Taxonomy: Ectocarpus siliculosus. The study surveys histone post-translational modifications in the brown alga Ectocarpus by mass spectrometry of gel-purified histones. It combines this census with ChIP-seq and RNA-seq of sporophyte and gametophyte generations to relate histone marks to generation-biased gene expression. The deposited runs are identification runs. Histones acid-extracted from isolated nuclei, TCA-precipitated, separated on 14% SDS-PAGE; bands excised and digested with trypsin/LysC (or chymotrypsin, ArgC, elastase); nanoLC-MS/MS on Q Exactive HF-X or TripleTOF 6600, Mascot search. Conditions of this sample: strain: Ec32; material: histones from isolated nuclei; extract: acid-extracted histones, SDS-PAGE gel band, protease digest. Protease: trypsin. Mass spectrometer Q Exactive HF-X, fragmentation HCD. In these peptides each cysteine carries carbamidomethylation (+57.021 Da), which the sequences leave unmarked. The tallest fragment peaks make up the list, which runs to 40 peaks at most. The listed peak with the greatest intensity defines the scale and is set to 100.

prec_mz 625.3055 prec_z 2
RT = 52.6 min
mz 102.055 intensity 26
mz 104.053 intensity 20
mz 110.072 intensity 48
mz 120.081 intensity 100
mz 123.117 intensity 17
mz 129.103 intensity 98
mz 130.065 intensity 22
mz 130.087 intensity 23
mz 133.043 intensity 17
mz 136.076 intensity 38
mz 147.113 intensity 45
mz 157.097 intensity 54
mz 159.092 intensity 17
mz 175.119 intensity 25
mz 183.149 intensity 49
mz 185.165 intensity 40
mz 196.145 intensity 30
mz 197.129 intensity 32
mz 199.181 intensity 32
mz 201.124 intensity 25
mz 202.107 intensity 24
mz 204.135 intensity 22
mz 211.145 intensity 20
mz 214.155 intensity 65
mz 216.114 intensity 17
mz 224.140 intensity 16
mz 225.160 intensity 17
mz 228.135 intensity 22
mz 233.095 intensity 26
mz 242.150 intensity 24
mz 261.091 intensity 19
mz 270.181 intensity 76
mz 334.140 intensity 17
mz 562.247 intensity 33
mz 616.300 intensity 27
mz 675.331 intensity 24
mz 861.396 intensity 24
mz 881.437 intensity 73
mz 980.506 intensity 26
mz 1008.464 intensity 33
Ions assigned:
147.113 → y1 +K
204.135 → y2 +G
562.247 → y6
675.331 → y7 +L
861.396 → y9 +GE
1008.464 → y10 +F
242.150 → b2 +QI
129.103 → y1-H2O
130.087 → y1-NH3
224.140 → b2-H2O
214.155 → a2
616.300 → precursor-H2O 2+
228.135 → LGG internal
334.140 → FGE internal
102.055 → immonium E
120.081 → immonium F
Best match: QIFGELGGEDGK, probability 0.99
PTMs: none
Chemical formula: C54H84N14O20
Monoisotopic mass: 1248.5986 Da
Share of listed intensity explained: 44%
Bonds covered: 6 of 11
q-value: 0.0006
Source protein: Uncharacterized protein (Esi_0040_0053, D7G0C6)
Protein positions: 310-321
Organism: Ectocarpus siliculosus
Neutral mass: 1248.596 Da
Order not shown by the fragments: Q1-I2, G4-E5, G7-D10